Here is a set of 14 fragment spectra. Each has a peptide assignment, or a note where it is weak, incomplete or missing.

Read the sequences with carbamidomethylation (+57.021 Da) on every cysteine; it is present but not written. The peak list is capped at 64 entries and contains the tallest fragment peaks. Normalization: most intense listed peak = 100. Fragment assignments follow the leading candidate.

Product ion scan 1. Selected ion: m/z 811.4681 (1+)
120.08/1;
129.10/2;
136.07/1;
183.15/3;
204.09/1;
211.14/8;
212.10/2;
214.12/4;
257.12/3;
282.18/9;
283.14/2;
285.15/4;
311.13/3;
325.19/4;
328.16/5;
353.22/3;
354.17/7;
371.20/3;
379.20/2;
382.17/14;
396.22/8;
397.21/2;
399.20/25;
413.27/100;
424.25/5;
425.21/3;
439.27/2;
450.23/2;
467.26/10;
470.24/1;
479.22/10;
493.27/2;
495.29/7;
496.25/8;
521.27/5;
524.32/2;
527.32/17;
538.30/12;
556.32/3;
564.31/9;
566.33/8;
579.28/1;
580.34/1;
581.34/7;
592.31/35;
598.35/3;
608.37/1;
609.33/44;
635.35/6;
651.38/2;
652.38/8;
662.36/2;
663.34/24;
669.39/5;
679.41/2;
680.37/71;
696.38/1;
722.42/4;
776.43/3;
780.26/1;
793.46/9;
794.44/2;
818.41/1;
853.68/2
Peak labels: y4+ at 413.27 | b8+ at 680.37 | b7+ at 609.33 | b7-NH3+ at 592.31 | b5+ at 399.20 | b8-NH3+ at 663.34 | y5+ at 527.32 | b5-NH3+ at 382.17 | b6-NH3+ at 479.22 | p-H2O+ at 793.46 | internal PLA at 282.18 | internal PL at 211.14 | internal ANPL at 396.22 | b6+ at 496.25 | a8+ at 652.38 | internal AANP at 354.17 | a7+ at 581.34 | internal AAAN at 328.16 | y7+ at 669.39 | b4+ at 285.15 | internal NPL at 325.19 | b3+ at 214.12 | internal AAN at 257.12 | internal PL-CO at 183.15 | y6+ at 598.35 | a5+ at 371.20 | b8-H2O+ at 662.36 | p-NH3+ at 794.44 | internal NP at 212.10 | internal ANP at 283.14
Candidate peptides:
#1 AAAANPLAL, probability 0.99
Elemental formula: C36H62N10O11
Calculated monoisotopic mass: 810.4600 Da
Share of listed intensity explained: 80%
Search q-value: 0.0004
Measured neutral mass: 810.461 Da
Stretches of unproven order: none

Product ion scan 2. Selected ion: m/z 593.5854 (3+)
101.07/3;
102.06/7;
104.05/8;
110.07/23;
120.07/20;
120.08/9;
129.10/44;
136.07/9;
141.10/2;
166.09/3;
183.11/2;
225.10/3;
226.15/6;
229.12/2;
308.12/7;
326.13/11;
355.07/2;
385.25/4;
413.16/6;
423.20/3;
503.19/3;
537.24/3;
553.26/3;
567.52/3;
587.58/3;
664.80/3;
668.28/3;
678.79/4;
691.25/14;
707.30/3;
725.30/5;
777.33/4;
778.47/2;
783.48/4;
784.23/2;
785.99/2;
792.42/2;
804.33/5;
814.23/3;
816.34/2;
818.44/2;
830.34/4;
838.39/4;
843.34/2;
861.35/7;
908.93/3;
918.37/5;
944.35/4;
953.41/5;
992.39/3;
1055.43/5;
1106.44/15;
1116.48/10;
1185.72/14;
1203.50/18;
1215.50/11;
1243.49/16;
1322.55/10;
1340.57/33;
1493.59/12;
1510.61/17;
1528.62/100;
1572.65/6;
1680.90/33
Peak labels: b14+ at 1528.62 | imm(H) at 110.07 | y1+ at 120.07 | y11+ at 1203.50 | b14-H2O+ at 1510.61 | b11+ at 1243.49 | b10+ at 1106.44 | b6+ at 691.25 | a11+ at 1215.50 | b3+ at 326.13 | imm(Y) at 136.07 | imm(M) at 104.05 | b8+ at 861.35 | b3-H2O+ at 308.12 | y1-H2O+ at 102.06 | y14-H2O+ at 1572.65 | b4+ at 413.16 | y8+ at 918.37 | b7+ at 804.33 | b12++ at 678.79 | b15++ at 830.34 | p-H2O+++ at 587.58 | b9+ at 992.39 | b13++ at 707.30 | internal HLGD at 423.20 | internal HS at 225.10 | internal HSYD at 503.19 | b8-H2O+ at 843.34 | internal DL at 229.12
Candidate peptides:
#1 GMHSYDLGMNHLGDMT, probability 0.90
Elemental formula: C73H111N21O25S3
Calculated monoisotopic mass: 1777.7222 Da
Share of listed intensity explained: 57%
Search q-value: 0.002
Measured neutral mass: 1777.734 Da
Stretches of unproven order: G1-H3

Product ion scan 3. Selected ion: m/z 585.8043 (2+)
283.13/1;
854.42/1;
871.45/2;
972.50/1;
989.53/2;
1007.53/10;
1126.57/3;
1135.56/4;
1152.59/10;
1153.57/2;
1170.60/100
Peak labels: p+ at 1170.60 | b7-NH3+ at 871.45 | b8+ at 989.53 | b8-NH3+ at 972.50 | y2+ at 283.13
Candidate peptides:
#1 QQRRTFATY, probability 0.90
Elemental formula: C51H79N17O15
Calculated monoisotopic mass: 1169.5942 Da
Share of listed intensity explained: 78%
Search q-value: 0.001
Measured neutral mass: 1169.594 Da
Stretches of unproven order: Q1-A7

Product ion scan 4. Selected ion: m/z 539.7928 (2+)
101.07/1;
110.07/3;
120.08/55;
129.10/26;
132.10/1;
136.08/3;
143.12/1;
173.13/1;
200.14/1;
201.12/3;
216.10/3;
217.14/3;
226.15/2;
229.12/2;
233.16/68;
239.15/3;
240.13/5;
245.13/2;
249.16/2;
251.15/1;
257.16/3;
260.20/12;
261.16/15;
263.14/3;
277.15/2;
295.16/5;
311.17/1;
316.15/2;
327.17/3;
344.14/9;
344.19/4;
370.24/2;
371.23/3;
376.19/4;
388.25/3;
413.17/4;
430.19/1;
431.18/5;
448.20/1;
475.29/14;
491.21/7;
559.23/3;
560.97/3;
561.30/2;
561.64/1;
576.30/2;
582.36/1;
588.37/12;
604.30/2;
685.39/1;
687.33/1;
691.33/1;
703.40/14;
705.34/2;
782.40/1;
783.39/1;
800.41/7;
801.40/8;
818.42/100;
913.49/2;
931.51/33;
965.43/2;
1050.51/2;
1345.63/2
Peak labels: y7+ at 818.42 | a2+ at 233.16 | imm(F) at 120.08 | y8+ at 931.51 | b2+ at 261.16 | y4+ at 475.29 | y6+ at 703.40 | y2+ at 260.20 | y5+ at 588.37 | internal LDD at 344.14 | y7-NH3+ at 801.40 | b4+ at 491.21 | y7-H2O+ at 800.41 | internal DDLS at 431.18 | b3+ at 376.19 | internal SQK at 344.19 | y3+ at 388.25 | internal SQ at 216.10 | y3-NH3+ at 371.23 | internal QK at 257.16 | internal LS at 201.12 | y8-H2O+ at 913.49 | internal LD at 229.12 | y3-H2O+ at 370.24 | a5+ at 576.30 | internal DLS at 316.15 | b5+ at 604.30 | y1+ at 132.10 | internal LS-CO at 173.13 | imm(Q) at 101.07 | y6-H2O+ at 685.39 | b6+ at 691.33
Candidate peptides:
#1 FLDDLSQKL, probability 0.99
Elemental formula: C49H79N11O16
Calculated monoisotopic mass: 1077.5706 Da
Share of listed intensity explained: 80%
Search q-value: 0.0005
Measured neutral mass: 1077.571 Da
Stretches of unproven order: none

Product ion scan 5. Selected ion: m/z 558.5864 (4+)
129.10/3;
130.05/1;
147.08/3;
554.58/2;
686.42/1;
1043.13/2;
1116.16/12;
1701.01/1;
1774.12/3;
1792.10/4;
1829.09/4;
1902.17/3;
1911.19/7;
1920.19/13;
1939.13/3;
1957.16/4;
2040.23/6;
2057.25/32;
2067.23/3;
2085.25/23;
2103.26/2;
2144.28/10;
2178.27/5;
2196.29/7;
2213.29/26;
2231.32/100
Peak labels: p+ at 2231.32 | y16+ at 2057.25 | b17+ at 2085.25 | y15+ at 1920.19 | p++ at 1116.16 | y17+ at 2144.28 | y16-NH3+ at 2040.23 | y14+ at 1792.10 | b15+ at 1829.09 | b16+ at 1957.16 | b16-H2O+ at 1939.13 | y1+ at 147.08 | b17-H2O+ at 2067.23 | b17++ at 1043.13 | b14+ at 1701.01 | y16+++ at 686.42 | y1-NH3+ at 130.05
Candidate peptides:
#1 SSHKTFRIKRFLAKKQKQ, probability 0.90
Elemental formula: C101H171N33O24
Calculated monoisotopic mass: 2230.3175 Da
Share of listed intensity explained: 80%
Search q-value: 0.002
Measured neutral mass: 2230.316 Da
Stretches of unproven order: T5-K14

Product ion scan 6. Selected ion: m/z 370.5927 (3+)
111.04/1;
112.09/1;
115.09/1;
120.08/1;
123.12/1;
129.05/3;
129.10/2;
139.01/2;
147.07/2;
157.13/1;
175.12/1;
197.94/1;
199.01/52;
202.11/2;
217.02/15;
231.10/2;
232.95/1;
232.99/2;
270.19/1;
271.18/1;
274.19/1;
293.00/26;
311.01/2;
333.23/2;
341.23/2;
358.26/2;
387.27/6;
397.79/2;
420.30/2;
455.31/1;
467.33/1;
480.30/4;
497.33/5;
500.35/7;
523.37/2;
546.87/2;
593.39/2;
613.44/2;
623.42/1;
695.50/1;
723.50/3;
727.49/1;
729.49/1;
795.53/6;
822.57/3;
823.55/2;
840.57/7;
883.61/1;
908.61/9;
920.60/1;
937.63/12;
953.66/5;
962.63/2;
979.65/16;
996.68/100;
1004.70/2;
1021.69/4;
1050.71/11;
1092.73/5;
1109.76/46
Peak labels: nothing assigned
Candidate peptides: no reliable match
Measured neutral mass: 1108.756 Da

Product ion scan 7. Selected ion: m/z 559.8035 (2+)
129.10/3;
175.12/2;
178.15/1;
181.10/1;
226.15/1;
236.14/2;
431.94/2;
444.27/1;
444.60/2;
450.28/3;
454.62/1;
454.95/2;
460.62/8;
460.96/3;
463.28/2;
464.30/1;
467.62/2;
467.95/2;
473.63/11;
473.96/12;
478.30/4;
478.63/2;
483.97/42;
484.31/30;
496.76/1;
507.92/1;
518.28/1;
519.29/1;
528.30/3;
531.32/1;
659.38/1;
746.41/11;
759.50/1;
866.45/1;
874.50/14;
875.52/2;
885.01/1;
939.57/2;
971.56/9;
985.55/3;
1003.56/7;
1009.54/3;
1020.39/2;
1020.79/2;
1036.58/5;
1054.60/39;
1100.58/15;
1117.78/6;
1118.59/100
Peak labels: p+ at 1118.59 | y7+ at 874.50 | y6+ at 746.41 | y8+ at 971.56 | b8+ at 985.55 | y5+ at 659.38 | y4+ at 531.32 | b2-CH4SO+ at 181.10
Candidate peptides:
#1 M[+15.9949]PKSQKLRD, probability 0.90
Elemental formula: C46H83N15O15S
Calculated monoisotopic mass: 1117.5914 Da
Share of listed intensity explained: 38%
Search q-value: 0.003
Measured neutral mass: 1117.592 Da
Stretches of unproven order: K6-R8

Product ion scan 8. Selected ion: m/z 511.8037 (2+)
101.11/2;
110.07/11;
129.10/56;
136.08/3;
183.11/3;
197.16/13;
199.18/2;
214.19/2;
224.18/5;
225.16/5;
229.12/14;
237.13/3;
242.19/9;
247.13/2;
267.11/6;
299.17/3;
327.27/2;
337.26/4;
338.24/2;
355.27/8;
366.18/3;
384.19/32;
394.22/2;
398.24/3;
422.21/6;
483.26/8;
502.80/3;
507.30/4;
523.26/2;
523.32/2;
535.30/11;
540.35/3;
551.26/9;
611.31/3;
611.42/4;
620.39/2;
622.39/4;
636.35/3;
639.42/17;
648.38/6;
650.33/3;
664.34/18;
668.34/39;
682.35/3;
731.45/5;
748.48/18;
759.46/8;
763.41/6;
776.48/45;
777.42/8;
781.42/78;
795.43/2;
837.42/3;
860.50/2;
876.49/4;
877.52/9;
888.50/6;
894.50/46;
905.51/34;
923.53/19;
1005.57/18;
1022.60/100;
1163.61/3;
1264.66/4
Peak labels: p+ at 1022.60 | y7+ at 781.42 | y8+ at 894.50 | b7+ at 776.48 | y6+ at 668.34 | y3+ at 384.19 | a7+ at 748.48 | b6+ at 639.42 | y2-H2O+ at 229.12 | imm(H) at 110.07 | b2+ at 242.19 | b3+ at 355.27 | y4+ at 483.26 | b7-NH3+ at 759.46 | b8-NH3+ at 888.50 | internal HE at 267.11 | y7-H2O+ at 763.41 | internal GQVH at 422.21 | b2-NH3+ at 225.16 | b2-H2O+ at 224.18 | b3-H2O+ at 337.26 | b6-NH3+ at 622.39 | y8-H2O+ at 876.49 | a6+ at 611.42 | p-H2O++ at 502.80 | internal IGQ at 299.17 | y3-H2O+ at 366.18 | y6-H2O+ at 650.33 | internal VH at 237.13 | internal IGQV at 398.24 | b5+ at 540.35 | y5+ at 611.31 | a3+ at 327.27 | a2+ at 214.19 | a1+ at 101.11 | y2+ at 247.13 | b5-NH3+ at 523.32 | b3-NH3+ at 338.24
Candidate peptides:
#1 KLIGQVHEV, probability 0.99
Elemental formula: C46H79N13O13
Calculated monoisotopic mass: 1021.5920 Da
Share of listed intensity explained: 68%
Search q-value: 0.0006
Measured neutral mass: 1021.593 Da
Stretches of unproven order: E8-V9

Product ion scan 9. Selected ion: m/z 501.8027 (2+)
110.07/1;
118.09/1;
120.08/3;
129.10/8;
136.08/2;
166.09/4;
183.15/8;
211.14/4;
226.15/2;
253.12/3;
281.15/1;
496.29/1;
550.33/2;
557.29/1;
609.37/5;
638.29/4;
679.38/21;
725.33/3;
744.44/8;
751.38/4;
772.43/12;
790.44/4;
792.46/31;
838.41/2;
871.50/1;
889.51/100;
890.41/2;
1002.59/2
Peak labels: y7+ at 889.51 | y6+ at 792.46 | y5+ at 679.38 | internal PIERLY at 772.43 | a2+ at 183.15 | b5+ at 609.37 | b2+ at 211.14 | p+ at 1002.59 | imm(Y) at 136.08 | y4+ at 550.33 | y7-H2O+ at 871.50 | y2+ at 281.15 | internal PIER at 496.29 | y1+ at 118.09
Candidate peptides:
#1 IPIERLYV, probability 0.99
Elemental formula: C48H79N11O12
Calculated monoisotopic mass: 1001.5910 Da
Share of listed intensity explained: 79%
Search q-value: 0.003
Measured neutral mass: 1001.591 Da
Stretches of unproven order: none

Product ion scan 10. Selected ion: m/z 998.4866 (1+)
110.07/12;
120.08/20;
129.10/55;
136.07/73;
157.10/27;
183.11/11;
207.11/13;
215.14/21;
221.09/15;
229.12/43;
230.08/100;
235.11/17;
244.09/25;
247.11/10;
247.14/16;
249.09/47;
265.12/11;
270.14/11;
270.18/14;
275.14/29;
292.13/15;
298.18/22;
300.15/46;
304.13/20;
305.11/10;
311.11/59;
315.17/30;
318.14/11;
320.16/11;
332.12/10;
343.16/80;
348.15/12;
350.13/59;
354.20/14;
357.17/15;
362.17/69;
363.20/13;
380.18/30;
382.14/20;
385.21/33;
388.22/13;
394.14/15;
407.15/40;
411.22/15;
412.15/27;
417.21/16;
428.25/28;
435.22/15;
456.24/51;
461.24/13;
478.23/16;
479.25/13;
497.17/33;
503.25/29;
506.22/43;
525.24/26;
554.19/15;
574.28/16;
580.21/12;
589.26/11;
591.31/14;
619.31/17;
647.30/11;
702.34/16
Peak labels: imm(Y) at 136.07 | y3-H2O+ at 362.17 | a2+ at 129.10 | b5+ at 456.24 | b4+ at 385.21 | y3+ at 380.18 | a5+ at 428.25 | b2+ at 157.10 | y4-H2O+ at 525.24 | y2-H2O+ at 215.14 | b6+ at 619.31 | b7-CH4SO+ at 702.34 | b3+ at 270.18 | a6+ at 591.31 | y4-CH4SO+ at 479.25
Candidate peptides:
#1 GVIDAYM[+15.9949]TL, probability 0.99
Elemental formula: C44H71N9O15S
Calculated monoisotopic mass: 997.4790 Da
Share of listed intensity explained: 30%
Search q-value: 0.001
Measured neutral mass: 997.479 Da
Stretches of unproven order: G1-V2, M7-L9

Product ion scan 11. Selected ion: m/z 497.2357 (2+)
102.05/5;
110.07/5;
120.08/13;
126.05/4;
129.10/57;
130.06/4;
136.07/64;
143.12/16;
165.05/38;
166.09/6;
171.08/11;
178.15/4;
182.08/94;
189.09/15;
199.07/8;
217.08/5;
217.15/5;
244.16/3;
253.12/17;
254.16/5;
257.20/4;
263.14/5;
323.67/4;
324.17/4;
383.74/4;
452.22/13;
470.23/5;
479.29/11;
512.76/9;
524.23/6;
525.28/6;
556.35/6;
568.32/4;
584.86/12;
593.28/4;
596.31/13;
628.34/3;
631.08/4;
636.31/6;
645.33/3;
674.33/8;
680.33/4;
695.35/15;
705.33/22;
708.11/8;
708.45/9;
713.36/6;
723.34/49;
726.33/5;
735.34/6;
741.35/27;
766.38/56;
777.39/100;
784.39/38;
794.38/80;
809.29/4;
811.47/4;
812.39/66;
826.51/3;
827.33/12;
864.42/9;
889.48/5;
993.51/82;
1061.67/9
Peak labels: y7+ at 777.39 | y1+ at 182.08 | b8-H2O+ at 794.38 | b8+ at 812.39 | imm(Y) at 136.07 | b7-H2O+ at 723.34 | a8+ at 784.39 | b7+ at 741.35 | y2+ at 253.12 | a2+ at 189.09 | b4-H2O+ at 452.22 | internal PRPSSA at 596.31 | y8+ at 864.42 | b2-H2O+ at 199.07 | a7+ at 713.36 | y5+ at 524.23 | b6-H2O+ at 636.31 | internal PRPSS at 525.28 | b2+ at 217.08 | internal PR at 254.16 | a1+ at 102.05 | b4+ at 470.23 | y6+ at 680.33
Candidate peptides:
#1 ESPRPSSAY, probability 0.99
Elemental formula: C42H64N12O16
Calculated monoisotopic mass: 992.4563 Da
Share of listed intensity explained: 57%
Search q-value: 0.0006
Measured neutral mass: 992.457 Da
Stretches of unproven order: P5-S7

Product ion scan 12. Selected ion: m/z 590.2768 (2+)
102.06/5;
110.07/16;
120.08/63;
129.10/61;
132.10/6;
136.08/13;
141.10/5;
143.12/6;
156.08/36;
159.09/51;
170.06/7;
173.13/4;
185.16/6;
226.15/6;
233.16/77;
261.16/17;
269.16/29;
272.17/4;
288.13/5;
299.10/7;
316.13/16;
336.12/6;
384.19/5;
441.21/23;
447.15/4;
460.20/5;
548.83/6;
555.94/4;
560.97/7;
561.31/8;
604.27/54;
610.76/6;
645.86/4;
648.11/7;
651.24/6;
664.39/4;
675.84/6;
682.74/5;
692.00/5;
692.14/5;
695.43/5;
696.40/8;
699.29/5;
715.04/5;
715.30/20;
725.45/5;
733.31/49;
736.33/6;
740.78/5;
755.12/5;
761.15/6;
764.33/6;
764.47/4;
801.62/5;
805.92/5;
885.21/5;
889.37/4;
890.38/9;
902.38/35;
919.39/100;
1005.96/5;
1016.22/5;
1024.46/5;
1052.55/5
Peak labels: y7+ at 919.39 | a2+ at 233.16 | imm(F) at 120.08 | y5+ at 604.27 | imm(W) at 159.09 | y6+ at 733.31 | y1+ at 156.08 | y2+ at 269.16 | y4+ at 441.21 | y6-H2O+ at 715.30 | b2+ at 261.16 | internal WE at 316.13 | imm(H) at 110.07 | imm(Y) at 136.08 | internal YGD at 336.12 | internal WE-CO at 288.13 | imm(E) at 102.06 | y3+ at 384.19 | y7++ at 460.20
Candidate peptides:
#1 FLWEYGDLH, probability 0.99
Elemental formula: C58H74N12O15
Calculated monoisotopic mass: 1178.5397 Da
Share of listed intensity explained: 64%
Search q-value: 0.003
Measured neutral mass: 1178.539 Da
Stretches of unproven order: F1-L2

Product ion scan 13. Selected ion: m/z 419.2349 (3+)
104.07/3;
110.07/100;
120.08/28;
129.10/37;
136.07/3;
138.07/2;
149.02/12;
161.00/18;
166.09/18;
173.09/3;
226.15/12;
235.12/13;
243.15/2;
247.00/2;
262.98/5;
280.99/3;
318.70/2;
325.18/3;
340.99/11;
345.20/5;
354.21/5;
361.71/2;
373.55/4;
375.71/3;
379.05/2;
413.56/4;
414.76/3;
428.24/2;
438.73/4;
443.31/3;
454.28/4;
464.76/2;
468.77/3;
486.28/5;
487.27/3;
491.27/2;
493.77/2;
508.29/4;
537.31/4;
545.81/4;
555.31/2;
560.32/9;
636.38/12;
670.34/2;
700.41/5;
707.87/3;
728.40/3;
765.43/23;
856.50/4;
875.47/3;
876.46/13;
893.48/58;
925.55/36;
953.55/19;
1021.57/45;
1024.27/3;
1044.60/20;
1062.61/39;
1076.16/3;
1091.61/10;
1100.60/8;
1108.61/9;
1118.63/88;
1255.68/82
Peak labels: imm(H) at 110.07 | y9+ at 1118.63 | p+ at 1255.68 | y7+ at 893.48 | y8+ at 1021.57 | imm(F) at 120.08 | y6+ at 765.43 | y1+ at 166.09 | y7-NH3+ at 876.46 | b2+ at 235.12 | y5+ at 636.38 | internal PK at 226.15 | internal PKQ at 354.21 | b3-H2O+ at 345.20 | y9+++ at 373.55 | b9++ at 545.81 | p-NH3+++ at 413.56 | y7-NH3++ at 438.73 | y4+ at 508.29 | y7-H2O+ at 875.47 | b8-H2O++ at 487.27 | b4+ at 491.27 | y5++ at 318.70
Candidate peptides:
#1 HPKQEKRSVF, probability 0.99
Elemental formula: C56H90N18O15
Calculated monoisotopic mass: 1254.6833 Da
Share of listed intensity explained: 63%
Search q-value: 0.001
Measured neutral mass: 1254.683 Da
Stretches of unproven order: R7-V9

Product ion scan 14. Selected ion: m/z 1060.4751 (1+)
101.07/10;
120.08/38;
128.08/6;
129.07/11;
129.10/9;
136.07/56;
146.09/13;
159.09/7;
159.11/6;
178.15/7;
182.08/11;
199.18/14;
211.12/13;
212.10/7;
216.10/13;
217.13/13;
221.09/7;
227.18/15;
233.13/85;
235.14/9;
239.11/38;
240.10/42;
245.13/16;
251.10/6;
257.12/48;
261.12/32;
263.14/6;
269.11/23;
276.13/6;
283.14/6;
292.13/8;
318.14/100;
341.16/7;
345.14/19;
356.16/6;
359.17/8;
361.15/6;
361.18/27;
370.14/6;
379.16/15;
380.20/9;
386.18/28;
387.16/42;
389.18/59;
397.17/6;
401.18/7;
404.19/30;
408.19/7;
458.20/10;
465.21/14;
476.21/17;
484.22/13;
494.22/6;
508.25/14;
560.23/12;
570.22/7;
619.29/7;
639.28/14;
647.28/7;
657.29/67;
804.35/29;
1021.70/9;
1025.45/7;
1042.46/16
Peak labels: internal PYG at 318.14 | y6+ at 657.29 | internal PYGA at 389.18 | imm(Y) at 136.07 | b2+ at 257.12 | imm(F) at 120.08 | b3+ at 404.19 | y7+ at 804.35 | y2+ at 269.11 | internal PYGAS at 476.21 | p-H2O+ at 1042.46 | y4-H2O+ at 379.16 | internal FPYG at 465.21 | y6-H2O+ at 639.28 | internal GAS at 216.10 | b4-NH3+ at 484.22 | y5+ at 560.23 | y1+ at 182.08 | a1+ at 101.07 | internal YGA at 292.13 | internal FPY at 408.19 | b5-NH3+ at 647.28 | y4+ at 397.17 | y2-H2O+ at 251.10
Candidate peptides:
#1 QQFPYGASY, probability 0.99
Elemental formula: C50H65N11O15
Calculated monoisotopic mass: 1059.4662 Da
Share of listed intensity explained: 51%
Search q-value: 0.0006
Measured neutral mass: 1059.468 Da
Stretches of unproven order: G6-A7

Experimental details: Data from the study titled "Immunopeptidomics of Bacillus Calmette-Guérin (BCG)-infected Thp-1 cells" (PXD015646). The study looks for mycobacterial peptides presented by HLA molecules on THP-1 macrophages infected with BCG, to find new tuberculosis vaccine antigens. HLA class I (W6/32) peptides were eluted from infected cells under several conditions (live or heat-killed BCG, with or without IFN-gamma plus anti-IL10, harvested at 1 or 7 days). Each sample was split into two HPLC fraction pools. Digestion: none; peptides measured without protease treatment. Acquisition instrument: Orbitrap Fusion Lumos.